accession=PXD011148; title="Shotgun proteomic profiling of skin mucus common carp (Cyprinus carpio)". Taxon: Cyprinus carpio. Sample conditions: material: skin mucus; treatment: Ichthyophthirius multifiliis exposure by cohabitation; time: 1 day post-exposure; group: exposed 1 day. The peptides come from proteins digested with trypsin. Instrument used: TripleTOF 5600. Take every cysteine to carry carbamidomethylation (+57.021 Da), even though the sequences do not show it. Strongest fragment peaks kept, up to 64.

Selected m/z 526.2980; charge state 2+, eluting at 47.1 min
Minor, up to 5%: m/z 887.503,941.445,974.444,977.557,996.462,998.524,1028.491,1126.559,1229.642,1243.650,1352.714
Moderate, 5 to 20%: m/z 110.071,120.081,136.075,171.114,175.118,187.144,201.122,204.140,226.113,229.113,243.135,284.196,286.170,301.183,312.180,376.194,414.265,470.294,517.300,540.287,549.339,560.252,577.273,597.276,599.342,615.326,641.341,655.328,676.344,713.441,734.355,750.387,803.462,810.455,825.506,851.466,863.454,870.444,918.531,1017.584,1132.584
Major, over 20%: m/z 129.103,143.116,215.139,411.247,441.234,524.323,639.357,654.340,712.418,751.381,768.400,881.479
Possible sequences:
1. GILEDIVHR	0.99
Molecular formula: C46H78N14O14
Theoretical neutral mass: 1050.5822 Da
Mass error: -0.7 ppm
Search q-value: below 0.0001
Order taken from the database: G1-I2
Fragment annotation: 175.118 = y1+, 312.180 = y2+, 411.247 = y3+, 524.323 = y4+, 639.357 = y5+, 768.400 = y6+, 881.479 = y7+, 171.114 = b2+, 284.196 = b3+, 641.341 = b6+, 750.387 = y6-H2O+, 751.381 = y6-NH3+, 376.194 = y6-NH3++, 977.557 = y8-NH3+, 143.116 = a2+, 517.300 = precursor-H2O++, 215.139 = internal LE-CO, 243.135 = internal LE, 110.071 = H immonium